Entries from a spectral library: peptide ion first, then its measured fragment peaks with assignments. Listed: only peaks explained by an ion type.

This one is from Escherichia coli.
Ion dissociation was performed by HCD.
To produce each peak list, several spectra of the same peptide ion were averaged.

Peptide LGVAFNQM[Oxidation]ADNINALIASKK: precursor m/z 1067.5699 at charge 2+
101.071: 292 <imm. Q>, 104.053: 331 <imm. M>, 120.081: 846 <imm. F>, 129.102: 999 <y1-H2O>, 130.087: 169 <y1-NH3>, 143.118: 271 <a2>, 147.113: 357 <y1>, 171.113: 888 <b2>,
270.181: 689 <b3>, 271.181: 129 <b3 isotope>, 275.208: 158 <y2>, 313.227: 167 <a4>, 341.221: 225 <b4>, 362.241: 390 <y3>, 390.177: 239 <int(FNQ)>, 433.278: 749 <y4>,
546.362: 528 <y5>, 659.445: 433 <y6>, 844.531: 873 <y8>, 957.612: 210 <y9>, 1071.655: 233 <y10>, 1186.688: 246 <y11>, 1257.717: 363 <y12>
How sure: high, 99%

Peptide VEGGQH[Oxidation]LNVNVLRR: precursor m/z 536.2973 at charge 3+
112.088: 13 <imm. R-NH3>, 115.051: 12 <int(GG)>, 175.120: 84 <y1>, 185.166: 40 <int(VL-CO)>, 186.089: 17 <int(GQ)>, 201.125: 288 <a2>, 213.162: 19 <int(VL)>, 229.121: 121 <b2>,
243.110: 24 <int(GGQ)>, 314.195: 12 <y2-NH3>, 378.749: 13 <y6++>, 396.164: 17 <int(GGQH[Oxidation])>, 427.281: 23 <y3-NH3>, 435.770: 20 <y7++>, 441.256: 56 <y11+++>, 460.263: 48 <y12+++>,
492.315: 44 <y8++>, 526.348: 10 <y4-NH3>, 560.327: 84 <y9-NH3++>, 568.839: 81 <y9++>, 624.360: 10 <y10-NH3++>, 632.867: 37 <y10++>, 640.391: 41 <y5-NH3>, 661.380: 76 <y11++>,
681.380: 63 <y12-NH3++>, 689.891: 999 <y12++>, 739.463: 15 <y6-NH3>, 745.407: 83 <y13-H2O++>, 754.413: 364 <y13++>, 853.503: 22 <y7-NH3>, 966.586: 10 <y8-NH3>
How sure: high, 99%

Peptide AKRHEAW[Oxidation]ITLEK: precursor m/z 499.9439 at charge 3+
110.072: 424 <imm. H>, 129.103: 999 <y1-H2O>, 130.087: 707 <y1-NH3>, 147.114: 774 <y1>, 243.136: 60 <int(LE)>, 247.155: 156 <b4++>, 258.147: 383 <y2-H2O>, 274.121: 62 <int(AW[Oxidation])>,
276.158: 320 <y2>, 288.172: 80 <int(W[Oxidation]I-CO)>, 302.671: 92 <b5-H2O++>, 311.677: 230 <b5++>, 316.168: 258 <int(W[Oxidation]I)>, 338.190: 81 <b6-H2O++>, 344.184: 64 <int(TLE)>, 347.196: 443 <b6++>,
356.243: 83 <b3>, 389.244: 201 <y3>, 394.225: 87 <y6-H2O++>, 423.206: 129 <int(RHE)>, 439.228: 176 <b7-H2O++>, 448.233: 580 <b7++>, 490.292: 531 <y4>, 491.289: 173 <y4 isotope>,
493.300: 117 <b4>, 493.943: 126 <precursor-H2O+++>, 504.776: 288 <b8++>, 546.294: 345 <b9-H2O++>, 555.300: 335 <b9++>, 602.834: 138 <b10-H2O++>, 603.377: 494 <y5>, 611.842: 167 <b10++>,
622.346: 147 <b5>, 649.849: 87 <y10++>, 665.387: 65 <a6>, 676.362: 136 <b11++>, 693.385: 202 <b6>, 805.449: 151 <y6>, 876.487: 84 <y7>, 895.459: 80 <b7>
How sure: high, 99%